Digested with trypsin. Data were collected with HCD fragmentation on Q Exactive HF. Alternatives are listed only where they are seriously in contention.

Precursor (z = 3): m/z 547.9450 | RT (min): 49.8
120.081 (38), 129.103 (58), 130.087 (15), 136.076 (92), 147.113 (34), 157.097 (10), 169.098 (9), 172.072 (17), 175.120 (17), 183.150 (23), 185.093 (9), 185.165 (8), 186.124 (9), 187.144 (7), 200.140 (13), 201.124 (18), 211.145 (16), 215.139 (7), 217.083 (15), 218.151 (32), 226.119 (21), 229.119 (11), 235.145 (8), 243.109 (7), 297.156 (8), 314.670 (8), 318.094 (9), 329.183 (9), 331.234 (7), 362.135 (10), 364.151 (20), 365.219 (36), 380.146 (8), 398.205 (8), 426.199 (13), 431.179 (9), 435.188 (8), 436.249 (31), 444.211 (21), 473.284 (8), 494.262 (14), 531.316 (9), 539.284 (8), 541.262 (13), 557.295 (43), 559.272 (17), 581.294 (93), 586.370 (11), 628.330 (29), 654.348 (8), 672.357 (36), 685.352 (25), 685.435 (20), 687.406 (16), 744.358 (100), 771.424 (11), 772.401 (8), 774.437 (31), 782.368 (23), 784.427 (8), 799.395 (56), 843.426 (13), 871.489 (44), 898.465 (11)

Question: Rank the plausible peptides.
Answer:
* KAEDIAGNVYSEFAK (confidence 99%)

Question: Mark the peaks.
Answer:
ion	m/z
y6	744.358
y5	581.294
imm. Y	136.076
y1-H2O	129.103
b8	799.395
b5	557.295
imm. F	120.081
y3	365.219
y1	147.113
y2	218.151
b6	628.330
b7	685.352
b8-NH3	782.368
b4	444.211
SEF internal	364.151
y2-NH3	201.124
GN internal	172.072
y1-NH3	130.087
SE internal	217.083
y4	494.262
b2	200.140
b4-H2O	426.199
y7	843.426
DI internal	229.119
b9	898.465
YSE-H2O internal	362.135
b3	329.183
YSE internal	380.146
b5-H2O	539.284
SEFA internal	435.188
b6++	314.670
AGN internal	243.109

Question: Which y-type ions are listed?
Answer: y1, y2, y3, y4, y5, y6 and y7.